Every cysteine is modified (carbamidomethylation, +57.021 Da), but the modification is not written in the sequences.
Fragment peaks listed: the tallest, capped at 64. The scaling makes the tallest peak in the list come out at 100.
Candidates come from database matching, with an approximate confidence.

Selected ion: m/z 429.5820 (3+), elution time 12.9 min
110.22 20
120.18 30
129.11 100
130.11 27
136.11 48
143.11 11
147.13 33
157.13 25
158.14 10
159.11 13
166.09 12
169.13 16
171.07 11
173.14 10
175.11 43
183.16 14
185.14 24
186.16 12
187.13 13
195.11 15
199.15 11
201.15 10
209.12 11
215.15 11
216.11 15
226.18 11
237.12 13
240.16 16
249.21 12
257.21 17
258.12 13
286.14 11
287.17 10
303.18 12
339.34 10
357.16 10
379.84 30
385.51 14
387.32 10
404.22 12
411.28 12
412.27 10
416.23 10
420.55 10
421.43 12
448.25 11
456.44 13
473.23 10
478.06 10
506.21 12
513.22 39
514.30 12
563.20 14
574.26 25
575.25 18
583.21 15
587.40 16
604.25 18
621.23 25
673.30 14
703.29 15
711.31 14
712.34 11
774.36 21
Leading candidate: IANTLAVAEKEK (99%)
Elemental formula: C56H99N15O19
Calculated mass: 1285.7242 Da
Neutral mass: 1285.724 Da
Residues the ladder does not order: N3-L5, A8-E9
Ion assignments: 129.11 -> y1-H2O; 147.13 -> y1; 185.14 -> b2; 404.22 -> y3; 506.21 -> b10^2; 513.22 -> b5; 514.30 -> b5 M+1; 587.40 -> y11^2; 604.25 -> y5; 703.29 -> y6; 774.36 -> y7

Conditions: Species listed for the study: Drosophila melanogaster and Homo sapiens. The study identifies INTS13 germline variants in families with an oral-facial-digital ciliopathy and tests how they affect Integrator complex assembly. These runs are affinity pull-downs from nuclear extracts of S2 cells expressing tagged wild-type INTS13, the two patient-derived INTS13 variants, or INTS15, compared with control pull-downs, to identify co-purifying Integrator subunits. The sample: strain: S2. Proteolytic enzyme: trypsin. Measurements were performed with Orbitrap Fusion as the instrument. Fragment masses are of low resolution, good to about 0.5 m/z.